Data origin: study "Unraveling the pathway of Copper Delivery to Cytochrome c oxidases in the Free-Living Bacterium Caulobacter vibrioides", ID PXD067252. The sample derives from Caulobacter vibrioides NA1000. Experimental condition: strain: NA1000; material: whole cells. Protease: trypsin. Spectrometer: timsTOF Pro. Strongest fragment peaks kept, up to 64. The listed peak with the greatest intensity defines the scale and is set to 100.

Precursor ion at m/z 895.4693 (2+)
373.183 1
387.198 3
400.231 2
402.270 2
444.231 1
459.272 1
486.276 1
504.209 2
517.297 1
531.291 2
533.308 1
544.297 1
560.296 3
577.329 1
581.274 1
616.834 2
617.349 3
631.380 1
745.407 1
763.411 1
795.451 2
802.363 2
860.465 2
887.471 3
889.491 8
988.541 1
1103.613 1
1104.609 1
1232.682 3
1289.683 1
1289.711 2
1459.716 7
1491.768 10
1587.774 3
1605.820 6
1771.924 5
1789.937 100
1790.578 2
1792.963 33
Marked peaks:
precursor	1789.937
y13	1491.768
b13	1459.716
y14	1605.820
y14-18	1587.774
b7	802.363
y4	402.270
y8	860.465
y10 iso1	1104.609
y9-17^2	486.276
y5	517.297
y10	1103.613
Proposed peptide: ALNPYQDKETLDALAK
Confidence: high
Modified residues: none | Calculated mass: 1788.9258 Da | Precursor error: -1.0 ppm | Explained intensity: 61% | Bonds covered: 8 of 15 | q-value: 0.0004 | Protein's organism: Caulobacter vibrioides | Measured neutral mass: 1788.924 Da | Specificity: one end was not made by the enzyme | Stretches of unproven order: A1-L2, P4-Q6, E9-L11, L14-K16